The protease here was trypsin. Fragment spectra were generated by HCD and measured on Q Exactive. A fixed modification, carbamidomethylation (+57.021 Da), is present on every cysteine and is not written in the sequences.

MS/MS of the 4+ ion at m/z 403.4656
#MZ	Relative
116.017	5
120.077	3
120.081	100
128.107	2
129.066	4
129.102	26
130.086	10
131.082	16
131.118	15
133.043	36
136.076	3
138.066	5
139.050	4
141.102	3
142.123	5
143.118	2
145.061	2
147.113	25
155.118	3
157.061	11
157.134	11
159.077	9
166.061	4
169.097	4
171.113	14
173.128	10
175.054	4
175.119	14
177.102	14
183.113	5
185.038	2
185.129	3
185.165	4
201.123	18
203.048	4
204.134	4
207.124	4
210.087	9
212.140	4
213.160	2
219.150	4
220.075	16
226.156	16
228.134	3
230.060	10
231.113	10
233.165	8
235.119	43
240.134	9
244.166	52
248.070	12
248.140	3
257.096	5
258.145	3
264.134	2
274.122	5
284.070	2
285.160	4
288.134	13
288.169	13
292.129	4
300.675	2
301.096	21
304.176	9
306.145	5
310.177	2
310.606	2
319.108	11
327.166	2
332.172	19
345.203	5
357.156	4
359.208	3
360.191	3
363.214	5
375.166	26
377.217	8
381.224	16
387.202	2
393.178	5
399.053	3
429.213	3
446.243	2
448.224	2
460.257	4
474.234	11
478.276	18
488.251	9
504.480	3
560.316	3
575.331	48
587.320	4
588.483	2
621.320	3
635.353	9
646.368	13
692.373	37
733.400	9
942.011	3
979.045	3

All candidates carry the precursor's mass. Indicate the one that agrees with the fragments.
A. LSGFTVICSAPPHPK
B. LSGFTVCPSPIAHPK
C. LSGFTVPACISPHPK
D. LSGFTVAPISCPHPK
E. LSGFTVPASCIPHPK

Option A. Counting the matched b and y ions gives 10 for A, 5 for B, 6 for C, 6 for D and 6 for E.

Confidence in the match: 0.99
Assignments: 120.081: F immonium, 129.102: y1-H2O, 130.086: y1-NH3, 133.043: C(cam) immonium, 147.113: y1, 173.128: a2, 183.113: b2-H2O, 201.123: b2, 226.156: y2-H2O, 240.134: b3-H2O, 244.166: y2, 258.145: b3, 288.134: internal GFT-H2O, 288.169: y5^2, 292.129: internal SGF, 301.096: internal CSA-H2O, 306.145: internal GFT, 319.108: internal CSA, 332.172: internal PPH, 363.214: y3-H2O, 381.224: y3, 387.202: b4-H2O, 393.178: internal SGFT, 478.276: y4, 488.251: b5-H2O, 575.331: y5, 587.320: b6-H2O, 646.368: y6, 733.400: y7